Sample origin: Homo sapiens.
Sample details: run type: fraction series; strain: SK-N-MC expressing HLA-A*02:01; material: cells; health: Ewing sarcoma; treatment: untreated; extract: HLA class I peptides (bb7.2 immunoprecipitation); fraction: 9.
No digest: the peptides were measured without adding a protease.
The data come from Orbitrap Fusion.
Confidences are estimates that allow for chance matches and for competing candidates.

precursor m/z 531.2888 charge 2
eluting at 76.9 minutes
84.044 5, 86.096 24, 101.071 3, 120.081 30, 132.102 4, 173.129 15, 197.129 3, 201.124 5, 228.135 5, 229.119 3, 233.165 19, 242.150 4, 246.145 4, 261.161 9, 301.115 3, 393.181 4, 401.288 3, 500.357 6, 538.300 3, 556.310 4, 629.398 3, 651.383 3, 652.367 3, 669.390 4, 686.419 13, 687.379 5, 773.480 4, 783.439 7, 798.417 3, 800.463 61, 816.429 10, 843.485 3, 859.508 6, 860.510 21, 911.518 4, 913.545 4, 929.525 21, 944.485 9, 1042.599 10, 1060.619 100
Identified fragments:
246.145: y2 +QV
393.181: y3 +M[Oxidation]
242.150: b2 +QL
556.310: b5 +SIN
669.390: b6 +I
816.429: b7 +M[Oxidation]
944.485: b8 +Q
228.135: y2-H2O
229.119: y2-NH3
538.300: b5-H2O
651.383: b6-H2O
652.367: b6-NH3
798.417: b7-H2O
101.071: a1
84.044: immonium Q-NH3
86.096: immonium L/I
Rank 1: QLSINIM[Oxidation]QV
How sure: secure, 99%
Theoretical neutral mass: 1060.5587 Da | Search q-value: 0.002 | Protein: Exocyst complex component 2 (EXOC2, Q96KP1) | Measured neutral mass: 1060.563 Da
Looks chimeric with: FLNGEVIRL (2+, m/z 530.81): y1 132.102, b2 261.161, y3 401.288, y4 500.357, y5 629.398, y6 686.419, y7 800.463, y8 913.545, b8 929.525